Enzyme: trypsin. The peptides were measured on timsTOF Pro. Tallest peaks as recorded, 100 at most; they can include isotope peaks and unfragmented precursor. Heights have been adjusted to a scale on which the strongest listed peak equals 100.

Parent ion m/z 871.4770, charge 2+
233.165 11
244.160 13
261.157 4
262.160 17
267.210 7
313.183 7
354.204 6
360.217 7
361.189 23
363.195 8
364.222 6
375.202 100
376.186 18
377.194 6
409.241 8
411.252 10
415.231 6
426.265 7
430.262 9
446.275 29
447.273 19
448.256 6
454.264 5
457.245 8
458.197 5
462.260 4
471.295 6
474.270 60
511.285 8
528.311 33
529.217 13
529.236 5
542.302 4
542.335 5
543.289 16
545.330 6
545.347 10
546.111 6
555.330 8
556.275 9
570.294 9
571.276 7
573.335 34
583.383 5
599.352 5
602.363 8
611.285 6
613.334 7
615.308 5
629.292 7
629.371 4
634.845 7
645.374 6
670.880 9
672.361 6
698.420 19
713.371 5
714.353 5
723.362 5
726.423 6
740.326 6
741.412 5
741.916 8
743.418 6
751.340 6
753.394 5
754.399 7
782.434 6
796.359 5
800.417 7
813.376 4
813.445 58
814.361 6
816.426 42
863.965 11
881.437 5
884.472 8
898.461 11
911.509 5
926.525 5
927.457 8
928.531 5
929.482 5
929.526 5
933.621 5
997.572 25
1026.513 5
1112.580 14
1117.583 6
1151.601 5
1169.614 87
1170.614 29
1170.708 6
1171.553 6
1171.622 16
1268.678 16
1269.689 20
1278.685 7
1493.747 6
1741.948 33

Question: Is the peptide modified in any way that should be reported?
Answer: None.

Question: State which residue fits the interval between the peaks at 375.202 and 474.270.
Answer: Delta = 99.068; match: valine (V) (residue mass 99.068).

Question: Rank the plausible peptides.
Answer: LFNVVGDAIDGLGNLPK (99%)

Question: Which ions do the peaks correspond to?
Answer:
233.165: a2+
261.157: b2+
361.189: FNV internal
375.202: b3+
446.275: a4+
454.264: y4-NH3+
457.245: b4-NH3+
471.295: y4+
474.270: b4+
511.285: y5-NH3+
528.311: y5+
545.347: a5+
555.330: b5-H2O+
573.335: b5+
613.334: b6-NH3+
634.845: y13++
698.420: y7+
741.412: y15++
741.916: y15++ isotope
813.445: y8+
816.426: b8+
911.509: b9-H2O+
926.525: y9+
929.526: b9+
997.572: y10+
1026.513: b10-H2O+
1112.580: y11+
1151.601: y12-H2O+
1169.614: y12+
1170.614: y12+ isotope
1171.622: y12+ 2nd isotope
1268.678: y13+
1269.689: y13+ isotope
1741.948: precursor+

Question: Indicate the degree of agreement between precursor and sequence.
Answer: The calculated m/z comes out at 871.4778, for an error of -0.9 ppm.

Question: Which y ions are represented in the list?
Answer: y4, y5, y7, y8, y9, y10, y11, y12, y13 and y15.